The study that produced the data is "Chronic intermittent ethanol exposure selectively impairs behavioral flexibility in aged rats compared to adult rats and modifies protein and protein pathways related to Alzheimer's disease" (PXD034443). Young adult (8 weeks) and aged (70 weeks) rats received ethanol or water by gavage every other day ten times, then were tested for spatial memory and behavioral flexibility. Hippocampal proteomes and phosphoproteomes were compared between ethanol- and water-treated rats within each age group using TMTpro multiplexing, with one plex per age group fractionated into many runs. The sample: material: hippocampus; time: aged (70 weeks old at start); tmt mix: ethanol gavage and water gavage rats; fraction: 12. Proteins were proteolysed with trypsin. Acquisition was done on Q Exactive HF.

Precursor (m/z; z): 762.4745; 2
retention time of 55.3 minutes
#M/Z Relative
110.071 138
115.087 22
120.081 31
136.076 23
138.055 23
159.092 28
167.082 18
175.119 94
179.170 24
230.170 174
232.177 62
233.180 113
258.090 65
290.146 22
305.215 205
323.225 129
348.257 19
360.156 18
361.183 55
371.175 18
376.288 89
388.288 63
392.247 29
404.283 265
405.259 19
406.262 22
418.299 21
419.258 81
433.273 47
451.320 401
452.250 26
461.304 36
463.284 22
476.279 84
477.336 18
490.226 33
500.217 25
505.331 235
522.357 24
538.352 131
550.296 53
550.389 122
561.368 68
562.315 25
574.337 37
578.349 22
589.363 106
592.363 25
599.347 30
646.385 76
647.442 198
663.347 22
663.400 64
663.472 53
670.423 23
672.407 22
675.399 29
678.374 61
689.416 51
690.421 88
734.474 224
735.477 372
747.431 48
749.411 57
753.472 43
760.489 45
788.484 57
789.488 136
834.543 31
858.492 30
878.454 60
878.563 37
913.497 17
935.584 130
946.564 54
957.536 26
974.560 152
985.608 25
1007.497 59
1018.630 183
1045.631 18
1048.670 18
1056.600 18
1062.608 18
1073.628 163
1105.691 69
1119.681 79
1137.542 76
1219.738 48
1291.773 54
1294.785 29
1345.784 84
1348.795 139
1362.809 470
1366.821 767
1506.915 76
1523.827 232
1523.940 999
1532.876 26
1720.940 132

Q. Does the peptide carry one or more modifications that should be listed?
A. Yes. On the peptide: a TMTpro tag on the N-terminus and a TMTpro tag on K9.

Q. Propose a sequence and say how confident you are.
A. [TMTpro]-NGIGTNLVK[TMTpro]
Certainty: very high

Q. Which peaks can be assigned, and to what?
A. intact tag at 305.215 | b1 at 419.258 | y1 at 451.320 | b2 at 476.279 | y2 at 550.389 | a3 at 561.368 | b3 at 589.363 | b4 at 646.385 | y3 at 663.472 | b5 at 747.431 | precursor-H2O(2+) at 753.472 | y4-NH3 at 760.489 | y5 at 878.563 | y6 at 935.584 | a7 at 946.564 | b7-NH3 at 957.536 | b7 at 974.560 | a8 at 1045.631 | y7 at 1048.670 | b8-NH3 at 1056.600 | b8 at 1073.628 | y8 at 1105.691 | precursor at 1523.940

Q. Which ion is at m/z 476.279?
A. The m/z 476.279 peak is b2, meaning the first 2 residues (NG), charge 1+.

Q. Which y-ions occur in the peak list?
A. y1, y2, y3, y5, y6, y7 and y8.

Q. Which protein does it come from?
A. N-alpha-acetyltransferase 30 (Naa30, D3ZWS6), residues 307 to 315.